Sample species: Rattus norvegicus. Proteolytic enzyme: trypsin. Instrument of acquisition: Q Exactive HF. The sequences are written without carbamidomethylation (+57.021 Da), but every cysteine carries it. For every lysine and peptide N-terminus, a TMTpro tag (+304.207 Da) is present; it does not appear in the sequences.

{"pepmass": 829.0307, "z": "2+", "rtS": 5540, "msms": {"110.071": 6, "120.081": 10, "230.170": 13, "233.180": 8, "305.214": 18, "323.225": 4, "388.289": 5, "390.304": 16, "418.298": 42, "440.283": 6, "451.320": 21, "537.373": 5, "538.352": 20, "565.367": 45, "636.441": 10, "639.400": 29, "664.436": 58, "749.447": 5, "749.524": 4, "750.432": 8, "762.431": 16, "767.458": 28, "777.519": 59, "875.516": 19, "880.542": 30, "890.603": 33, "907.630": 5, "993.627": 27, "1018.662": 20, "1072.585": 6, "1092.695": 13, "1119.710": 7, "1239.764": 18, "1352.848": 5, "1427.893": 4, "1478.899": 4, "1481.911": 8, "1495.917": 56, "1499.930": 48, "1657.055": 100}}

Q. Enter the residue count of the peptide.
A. Residue count: 9.

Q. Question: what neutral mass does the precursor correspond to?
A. A neutral mass of 1656.047 Da follows from (m/z − 1.00728) × 2.

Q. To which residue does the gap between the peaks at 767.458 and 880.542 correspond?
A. Taking the difference yields 113.084, in agreement with leucine or isoleucine (L/I), residue mass 113.084.

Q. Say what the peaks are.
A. y1 = 451.320 | y2 = 538.352 | y3 = 639.400 | y4 = 767.458 | y5 = 880.542 | y6 = 993.627 | y7 = 1092.695 | y8 = 1239.764 | b1 = 418.298 | b2 = 565.367 | b3 = 664.436 | b4 = 777.519 | b5 = 890.603 | b6 = 1018.662 | b7 = 1119.710 | y4-H2O = 749.447 | y4-NH3 = 750.432 | a1 = 390.304 | a2 = 537.373 | a3 = 636.441 | a4 = 749.524 | precursor = 1657.055 | imm. F = 120.081 | tag ion = 305.214

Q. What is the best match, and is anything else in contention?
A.
1. LFVLLQTSK, probability 0.99